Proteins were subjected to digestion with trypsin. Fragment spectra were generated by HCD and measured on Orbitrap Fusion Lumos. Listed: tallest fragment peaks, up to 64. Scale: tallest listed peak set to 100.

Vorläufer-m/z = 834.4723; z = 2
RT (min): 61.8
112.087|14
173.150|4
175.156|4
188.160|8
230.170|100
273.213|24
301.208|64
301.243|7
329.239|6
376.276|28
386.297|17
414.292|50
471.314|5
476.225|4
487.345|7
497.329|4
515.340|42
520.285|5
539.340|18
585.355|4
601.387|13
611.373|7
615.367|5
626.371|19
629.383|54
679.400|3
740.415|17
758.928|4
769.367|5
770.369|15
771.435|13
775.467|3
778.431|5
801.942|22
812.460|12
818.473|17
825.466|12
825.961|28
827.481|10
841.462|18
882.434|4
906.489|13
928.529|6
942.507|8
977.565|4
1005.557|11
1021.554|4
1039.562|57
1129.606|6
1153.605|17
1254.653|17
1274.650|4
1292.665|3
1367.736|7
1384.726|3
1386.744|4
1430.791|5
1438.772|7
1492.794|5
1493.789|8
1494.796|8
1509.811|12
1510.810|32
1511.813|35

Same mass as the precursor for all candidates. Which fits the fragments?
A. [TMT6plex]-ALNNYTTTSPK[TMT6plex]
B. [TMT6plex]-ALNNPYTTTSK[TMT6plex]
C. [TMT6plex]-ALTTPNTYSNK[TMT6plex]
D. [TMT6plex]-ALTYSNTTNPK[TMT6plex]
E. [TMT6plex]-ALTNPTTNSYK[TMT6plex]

E: [TMT6plex]-ALTNPTTNSYK[TMT6plex]. Count of matched b and y ions: 7 for A, 6 for B, 12 for C, 8 for D and 19 for E.

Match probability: 0.99
Peak annotations:
mz,ion
230.170,cleaved tag
273.213,a1
301.208,b1
376.276,y1
386.297,a2
414.292,b2
487.345,a3
497.329,b3-H2O
515.340,b3
520.285,y7²⁺
539.340,y2
601.387,a4
611.373,b4-H2O
626.371,y3
629.383,b4
740.415,y4
825.466,precursor-H2O²⁺
825.961,precursor-NH3²⁺
827.481,b6
841.462,y5
928.529,b7
942.507,y6
1021.554,y7-H2O
1039.562,y7
1129.606,b9
1153.605,y8
1254.653,y9
1274.650,b10-H2O
1292.665,b10
1367.736,y10